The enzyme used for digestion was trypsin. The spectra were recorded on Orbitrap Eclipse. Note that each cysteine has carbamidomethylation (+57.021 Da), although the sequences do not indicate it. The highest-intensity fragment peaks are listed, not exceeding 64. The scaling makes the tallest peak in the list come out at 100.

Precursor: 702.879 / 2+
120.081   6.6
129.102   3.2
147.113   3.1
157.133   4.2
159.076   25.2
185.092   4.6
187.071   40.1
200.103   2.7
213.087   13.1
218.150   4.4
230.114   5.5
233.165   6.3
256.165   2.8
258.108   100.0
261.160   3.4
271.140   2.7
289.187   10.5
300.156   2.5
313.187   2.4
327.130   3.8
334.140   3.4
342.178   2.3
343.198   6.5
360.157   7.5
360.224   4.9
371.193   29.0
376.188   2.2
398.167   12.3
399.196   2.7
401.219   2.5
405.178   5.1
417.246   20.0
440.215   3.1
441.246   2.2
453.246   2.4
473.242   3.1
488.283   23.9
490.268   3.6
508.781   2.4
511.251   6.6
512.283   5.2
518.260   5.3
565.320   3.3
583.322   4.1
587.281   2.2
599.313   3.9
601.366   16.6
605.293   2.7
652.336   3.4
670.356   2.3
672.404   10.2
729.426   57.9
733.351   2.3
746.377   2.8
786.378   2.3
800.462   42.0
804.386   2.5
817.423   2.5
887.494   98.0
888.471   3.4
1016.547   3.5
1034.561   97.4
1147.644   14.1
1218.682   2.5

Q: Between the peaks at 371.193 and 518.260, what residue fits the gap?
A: That is a gap of 147.067, so it matches phenylalanine (F) (residue mass 147.068).

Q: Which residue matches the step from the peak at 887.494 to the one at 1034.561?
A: A difference of 147.067 is observed; it matches phenylalanine (F), residue mass 147.068.

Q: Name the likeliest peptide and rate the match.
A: DAALFSAGAIAGAAAK, 99%

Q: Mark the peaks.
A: 120.081 is F immonium; 129.102 is y1-H2O; 147.113 is y1; 159.076 is a2; 187.071 is b2; 200.103 is int. AGA; 218.150 is y2; 230.114 is a3; 233.165 is int. LF-CO; 256.165 is int. AAL; 258.108 is b3; 261.160 is int. LF; 271.140 is int. AGAA; 289.187 is y3; 313.187 is int. AGAI; 343.198 is y4-NH3; 360.224 is y4; 371.193 is b4; 417.246 is y5; 488.283 is y6; 490.268 is a5; 508.781 is y12-H2O++; 518.260 is b5; 565.320 is y13-H2O++; 587.281 is b6-H2O; 601.366 is y7; 605.293 is b6; 672.404 is y8; 729.426 is y9; 733.351 is b8; 786.378 is b9-H2O; 800.462 is y10; 804.386 is b9; 887.494 is y11; 1016.547 is y12-H2O; 1034.561 is y12; 1147.644 is y13; 1218.682 is y14

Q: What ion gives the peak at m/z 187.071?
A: The identity of the m/z 187.071 peak is b2: the first 2 residues (DA), charge 1+.

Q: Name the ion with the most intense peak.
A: m/z 258.108 is b3: the first 3 residues (DAA), charge 1+.

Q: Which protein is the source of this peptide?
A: Uncharacterized protein (KIW84_034204, A0A9D4Y2V5, Pisum sativum), residues 108 to 123.